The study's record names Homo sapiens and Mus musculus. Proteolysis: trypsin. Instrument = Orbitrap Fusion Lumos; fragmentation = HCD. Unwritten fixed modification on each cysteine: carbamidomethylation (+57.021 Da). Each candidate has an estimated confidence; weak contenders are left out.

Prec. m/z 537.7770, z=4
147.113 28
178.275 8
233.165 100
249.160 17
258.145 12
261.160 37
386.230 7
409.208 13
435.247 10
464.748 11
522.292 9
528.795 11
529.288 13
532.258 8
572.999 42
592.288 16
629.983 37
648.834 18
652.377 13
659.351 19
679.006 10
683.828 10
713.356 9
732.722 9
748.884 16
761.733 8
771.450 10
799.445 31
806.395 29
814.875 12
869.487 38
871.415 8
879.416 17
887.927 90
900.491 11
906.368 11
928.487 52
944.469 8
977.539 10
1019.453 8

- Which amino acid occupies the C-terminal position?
  Lysine (K).

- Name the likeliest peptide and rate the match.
  IFIYDGRGDNQPLHIFDK
P(correct): 0.99

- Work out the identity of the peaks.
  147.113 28 y1+
178.275 8 ?
233.165 100 a2+
249.160 17 ?
258.145 12 ?
261.160 37 b2+
386.230 7 ?
409.208 13 y3+
435.247 10 y7++
464.748 11 ?
522.292 9 y4+
528.795 11 ?
529.288 13 ?
532.258 8 ?
572.999 42 ?
592.288 16 y15+++
629.983 37 y16+++
648.834 18 ?
652.377 13 ?
659.351 19 y5+
679.006 10 y17+++
683.828 10 ?
713.356 9 ?
732.722 9 ?
748.884 16 y13++
761.733 8 ?
771.450 10 ?
799.445 31 ?
806.395 29 y14++
814.875 12 ?
869.487 38 y7+
871.415 8 ?
879.416 17 y15-NH3++
887.927 90 y15++
900.491 11 ?
906.368 11 ?
928.487 52 ?
944.469 8 y16++
977.539 10 ?
1019.453 8 ?

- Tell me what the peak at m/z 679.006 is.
  The m/z 679.006 peak is y17+++, meaning the last 17 residues (FIYDGRGDNQPLHIFDK), charge 3+.

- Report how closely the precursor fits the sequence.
  The calculated m/z equals 537.7773; accordingly, the error equals -0.5 ppm.

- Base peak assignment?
  The peak at m/z 233.165 comes from a2+, that is, the first 2 residues (IF), charge 1+, minus CO.